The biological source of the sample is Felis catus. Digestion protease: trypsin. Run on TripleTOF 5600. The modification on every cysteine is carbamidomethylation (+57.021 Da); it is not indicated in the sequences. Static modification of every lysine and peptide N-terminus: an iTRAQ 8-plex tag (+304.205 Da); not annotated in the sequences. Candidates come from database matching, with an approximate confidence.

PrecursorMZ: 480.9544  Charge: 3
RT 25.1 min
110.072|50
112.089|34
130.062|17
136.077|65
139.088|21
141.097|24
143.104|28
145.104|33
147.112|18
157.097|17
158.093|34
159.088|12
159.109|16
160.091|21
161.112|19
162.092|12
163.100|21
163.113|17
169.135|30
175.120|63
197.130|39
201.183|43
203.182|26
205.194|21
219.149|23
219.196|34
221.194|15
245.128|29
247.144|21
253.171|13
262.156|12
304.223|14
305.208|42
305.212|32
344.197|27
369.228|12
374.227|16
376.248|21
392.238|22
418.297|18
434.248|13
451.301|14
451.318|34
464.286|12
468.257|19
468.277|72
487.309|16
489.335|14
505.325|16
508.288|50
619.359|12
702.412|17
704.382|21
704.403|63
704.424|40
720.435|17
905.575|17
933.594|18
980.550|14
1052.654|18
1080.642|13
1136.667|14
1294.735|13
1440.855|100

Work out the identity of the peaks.
175.120 [y_1]; 262.156 [y_2]; 508.288 [y_4]; 704.403 [y_6]; 487.309 [y_8(2+)]; 468.277 [b_1]; 369.228 [b_3(2+)]; 933.594 [b_5]; 1080.642 [b_6]; 158.093 [y_1-NH3]; 245.128 [y_2-NH3]; 344.197 [y_3-NH3]; 720.435 [b_3-NH3]; 1052.654 [a_6]; 112.089 [immonium R-NH3]; 136.077 [immonium Y]; 305.212 [intact tag]

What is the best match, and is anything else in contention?
YIRPVFVSR (firm, 99%)

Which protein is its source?
Lysophosphatidylcholine acyltransferase 1 (LPCAT1, A0ABI7VPJ7), residues 472 to 480.

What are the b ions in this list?
b1, b3, b5 and b6.

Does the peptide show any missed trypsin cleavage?
Missed cleavages: none.

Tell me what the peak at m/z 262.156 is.
The ion y_2 gives the peak at m/z 262.156; it corresponds to the last 2 residues (SR), charge 1+.